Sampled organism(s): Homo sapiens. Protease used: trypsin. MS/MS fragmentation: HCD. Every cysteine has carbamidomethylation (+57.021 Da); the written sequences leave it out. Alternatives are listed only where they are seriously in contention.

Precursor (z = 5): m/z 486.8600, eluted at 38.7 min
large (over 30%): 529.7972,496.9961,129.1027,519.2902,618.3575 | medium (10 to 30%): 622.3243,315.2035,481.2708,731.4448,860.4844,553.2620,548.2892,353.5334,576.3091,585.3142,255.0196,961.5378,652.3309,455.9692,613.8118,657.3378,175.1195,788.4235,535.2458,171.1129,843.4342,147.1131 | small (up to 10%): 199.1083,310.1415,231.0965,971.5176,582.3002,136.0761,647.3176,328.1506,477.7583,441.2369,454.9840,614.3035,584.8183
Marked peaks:
175.1195 y1
519.2902 y4
618.3575 y5
731.4448 y6
860.4844 y7
961.5378 y8
481.2708 y8++
529.7972 y9++
353.5334 y9+++
584.8183 y10-H2O++
585.3142 y10-NH3++
553.2620 b5-H2O
652.3309 b6-H2O
548.2892 b10-H2O++
613.8118 b11-H2O++
614.3035 b11-NH3++
231.0965 a2
171.1129 internal-PT-CO
199.1083 internal-PT
310.1415 internal-PTE-H2O
315.2035 internal-VSK
328.1506 internal-PTE
441.2369 internal-PTEL
Matches:
* EEKPSVSKVEMQPTELVSKER (0.90)
Modified residues: none | Formula: C103H176N28O37S | Theoretical neutral mass: 2429.2472 Da | Intensity explained: 61% | Backbone bonds with an ion: 7 of 20 | From protein: Band 4.1-like protein 2 (EPB41L2, O43491) | Position in protein: 153-173 | Taxon: Homo sapiens